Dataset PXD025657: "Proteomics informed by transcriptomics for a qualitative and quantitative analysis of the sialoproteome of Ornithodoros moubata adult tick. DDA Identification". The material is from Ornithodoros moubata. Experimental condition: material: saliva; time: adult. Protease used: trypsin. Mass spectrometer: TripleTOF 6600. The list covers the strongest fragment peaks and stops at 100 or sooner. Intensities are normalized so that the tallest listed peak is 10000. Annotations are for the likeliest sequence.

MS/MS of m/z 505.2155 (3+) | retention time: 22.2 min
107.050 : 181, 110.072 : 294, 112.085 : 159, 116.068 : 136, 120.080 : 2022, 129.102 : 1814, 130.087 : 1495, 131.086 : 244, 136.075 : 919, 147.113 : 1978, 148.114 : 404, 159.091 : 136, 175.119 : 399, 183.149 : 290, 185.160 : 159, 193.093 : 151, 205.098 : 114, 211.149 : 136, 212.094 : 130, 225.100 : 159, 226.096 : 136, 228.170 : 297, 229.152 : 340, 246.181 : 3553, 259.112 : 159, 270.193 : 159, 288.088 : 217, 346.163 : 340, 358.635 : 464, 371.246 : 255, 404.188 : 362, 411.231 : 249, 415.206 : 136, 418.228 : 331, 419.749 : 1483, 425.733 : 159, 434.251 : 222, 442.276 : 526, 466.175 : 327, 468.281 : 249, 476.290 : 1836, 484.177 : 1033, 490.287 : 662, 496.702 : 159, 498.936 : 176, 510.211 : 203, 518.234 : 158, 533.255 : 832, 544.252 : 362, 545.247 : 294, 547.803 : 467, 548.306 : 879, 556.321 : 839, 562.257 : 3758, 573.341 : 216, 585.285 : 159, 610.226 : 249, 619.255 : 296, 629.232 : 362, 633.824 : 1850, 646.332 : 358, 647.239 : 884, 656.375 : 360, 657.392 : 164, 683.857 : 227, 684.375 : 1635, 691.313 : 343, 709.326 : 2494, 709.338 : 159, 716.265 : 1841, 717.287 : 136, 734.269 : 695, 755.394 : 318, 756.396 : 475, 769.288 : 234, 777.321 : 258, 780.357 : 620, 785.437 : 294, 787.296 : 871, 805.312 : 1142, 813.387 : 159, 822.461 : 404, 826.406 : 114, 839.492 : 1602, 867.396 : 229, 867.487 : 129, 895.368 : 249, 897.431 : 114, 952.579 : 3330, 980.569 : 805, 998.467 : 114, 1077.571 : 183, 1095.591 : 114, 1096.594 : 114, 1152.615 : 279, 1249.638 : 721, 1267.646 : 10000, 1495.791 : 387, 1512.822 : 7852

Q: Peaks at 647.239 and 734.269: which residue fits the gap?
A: Between the peaks lies a gap of 87.030, matching serine (S), for which the residue mass is 87.032.

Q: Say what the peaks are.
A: 175.119 y1 +R | 404.188 y3 +ND | 562.257 y5 +GT | 709.326 y6 +F | 780.357 y7 +A | 867.396 y8 +S | 225.100 b2 +HS | 484.177 b5 +DGS | 647.239 b6 +Y | 734.269 b7 +S | 805.312 b8 +A | 544.252 y5-H2O | 691.313 y6-H2O | 346.163 y6-H2O(2+) | 629.232 b6-H2O | 716.265 b7-H2O | 358.635 b7-H2O(2+) | 787.296 b8-H2O | 110.072 imm. H | 112.085 imm. R-NH3 | 120.080 imm. F | 136.075 imm. Y

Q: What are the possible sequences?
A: HSDGSYSAFGTNDR
Chance of being right: 0.99

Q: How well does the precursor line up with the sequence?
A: The computed m/z is 505.2149; the error is therefore +1.1 ppm.

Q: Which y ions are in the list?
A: y1, y3, y5, y6, y7 and y8.